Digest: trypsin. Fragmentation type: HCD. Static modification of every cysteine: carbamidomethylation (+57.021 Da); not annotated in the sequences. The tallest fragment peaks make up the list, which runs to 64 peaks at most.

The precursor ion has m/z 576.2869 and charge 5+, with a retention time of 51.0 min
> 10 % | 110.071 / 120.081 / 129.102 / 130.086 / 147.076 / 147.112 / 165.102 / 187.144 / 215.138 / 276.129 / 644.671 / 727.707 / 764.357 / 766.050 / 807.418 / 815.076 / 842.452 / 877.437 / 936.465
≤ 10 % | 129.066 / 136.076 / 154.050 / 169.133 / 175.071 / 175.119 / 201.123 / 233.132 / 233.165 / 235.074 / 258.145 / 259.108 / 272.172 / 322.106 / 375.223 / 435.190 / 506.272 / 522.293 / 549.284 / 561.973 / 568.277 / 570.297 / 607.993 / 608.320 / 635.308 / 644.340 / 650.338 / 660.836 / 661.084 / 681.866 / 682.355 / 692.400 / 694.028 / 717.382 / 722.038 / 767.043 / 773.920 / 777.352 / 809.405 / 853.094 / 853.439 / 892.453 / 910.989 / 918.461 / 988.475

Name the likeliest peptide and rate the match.
* SSM[+15.9949]LFDTMQHHLALNRDLTTSSVEK - 90%

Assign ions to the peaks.
- 120.081: F immonium
- 129.102: y1-H2O
- 147.112: y1
- 766.050: y20+++
- 147.076: a2
- 815.076: y21+++
- 727.707: y19+++
- 842.452: y15++
- 110.071: H immonium
- 130.086: y1-NH3
- 773.920: y14++
- 175.071: b2
- 717.382: y13++
- 694.028: y18+++
- 650.338: y6
- 322.106: b3
- 910.989: y16++
- 258.145: y2-H2O
- 549.284: y5
- 561.973: y15+++
- 435.190: b4
- 681.866: y12++
- 375.223: y3

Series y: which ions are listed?
y1, y3, y5, y6, y12, y13, y14, y15, y16, y18, y19, y20 and y21.

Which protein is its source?
Microtubule-associated protein 1B (Map1b, P14873, Mus musculus), residues 1830 to 1854.